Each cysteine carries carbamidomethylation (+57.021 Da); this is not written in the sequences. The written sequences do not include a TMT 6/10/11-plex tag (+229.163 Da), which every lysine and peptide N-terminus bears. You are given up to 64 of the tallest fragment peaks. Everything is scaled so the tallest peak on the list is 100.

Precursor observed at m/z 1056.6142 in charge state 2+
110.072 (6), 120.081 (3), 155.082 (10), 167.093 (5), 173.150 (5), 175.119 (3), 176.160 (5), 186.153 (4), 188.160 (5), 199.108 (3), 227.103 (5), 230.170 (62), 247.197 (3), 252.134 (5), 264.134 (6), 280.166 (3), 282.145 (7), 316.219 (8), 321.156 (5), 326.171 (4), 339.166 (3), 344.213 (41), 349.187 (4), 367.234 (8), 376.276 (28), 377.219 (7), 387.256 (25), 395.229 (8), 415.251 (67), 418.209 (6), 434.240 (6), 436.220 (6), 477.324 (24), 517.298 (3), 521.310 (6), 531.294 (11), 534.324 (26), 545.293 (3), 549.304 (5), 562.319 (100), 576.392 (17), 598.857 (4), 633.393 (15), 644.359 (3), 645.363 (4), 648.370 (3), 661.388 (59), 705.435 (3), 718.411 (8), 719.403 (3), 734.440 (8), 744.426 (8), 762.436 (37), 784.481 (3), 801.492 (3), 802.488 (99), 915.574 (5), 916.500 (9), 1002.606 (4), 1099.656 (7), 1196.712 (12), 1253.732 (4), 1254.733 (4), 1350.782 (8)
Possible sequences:
- NAFVTPGPPSIPEVTK, probability 0.99
Chemical formula: C92[13C]8H160N20[15N]2O27
Theoretical neutral mass: 2111.2032 Da
Precursor error: +5.0 ppm
Bonds covered: 15 of 15
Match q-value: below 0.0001
Source protein: Titin (Ttn, A2ASS6)
Ion assignments:
y1 376.276
y2 477.324
y3 576.392
y4 705.435
y5 802.488
y6 915.574
y7 1002.606
y8 1099.656
y9 1196.712
y9++ 598.857
y10 1253.732
y11 1350.782
b1 344.213
b2 415.251
b3 562.319
b4 661.388
b5 762.436
y5-H2O 784.481
b3-NH3 545.293
b4-NH3 644.359
b5-H2O 744.426
a1 316.219
a2 387.256
a3 534.324
a4 633.393
a5 734.440
internal PG 155.082
internal TP 199.108
internal PE 227.103
internal PGP 252.134
internal PPS-H2O 264.134
internal PPS 282.145
internal PEV 326.171
internal GPPS 339.166
internal PGPP 349.187
internal PPSI 395.229
internal PGPPS 436.220
internal PGPPSI 549.304
imm. F 120.081
cleaved tag 230.170
y10 M+1 1254.733

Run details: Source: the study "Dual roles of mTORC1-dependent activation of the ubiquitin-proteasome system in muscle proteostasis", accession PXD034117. The sample was sourced from Mus musculus. Experimental condition: material: skeletal muscle. Proteins were proteolysed with trypsin. Instrument | Q Exactive HF.